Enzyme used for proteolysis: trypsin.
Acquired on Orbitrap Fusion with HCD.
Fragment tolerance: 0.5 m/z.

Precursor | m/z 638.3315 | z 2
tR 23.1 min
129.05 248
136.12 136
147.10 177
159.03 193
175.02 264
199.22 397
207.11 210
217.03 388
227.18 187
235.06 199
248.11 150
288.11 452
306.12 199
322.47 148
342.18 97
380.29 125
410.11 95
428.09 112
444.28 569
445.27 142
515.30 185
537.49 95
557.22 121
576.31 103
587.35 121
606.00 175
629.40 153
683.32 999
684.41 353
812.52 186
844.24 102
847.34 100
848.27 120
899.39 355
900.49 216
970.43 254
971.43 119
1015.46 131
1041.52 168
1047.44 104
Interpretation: FSAASQ[+0.9840]PAAPVTK
Confidence in the match: 98%
Lower-ranked matches: none
PTMs: deamidation on Q6 | Formula: C57H90N14O19 | Monoisotopic mass: 1274.6507 Da | Bond coverage: 9 of 12 | Observed mass: 1274.648 Da | Residues whose order the peaks leave open: F1-S2, P7-A8, P10-V11
Fragment annotation:
m/z 129.05: y1-H2O
m/z 147.10: y1
m/z 207.11: a2
m/z 217.03: b2-H2O
m/z 235.06: b2
m/z 248.11: y2
m/z 288.11: b3-H2O
m/z 306.12: b3
m/z 342.18: y7++
m/z 444.28: y4
m/z 445.27: y4 isotope
m/z 515.30: y5
m/z 629.40: precursor-H2O++
m/z 683.32: y7
m/z 684.41: y7 isotope
m/z 812.52: y8
m/z 899.39: y9
m/z 900.49: y9 isotope
m/z 970.43: y10
m/z 971.43: y10 isotope
m/z 1041.52: y11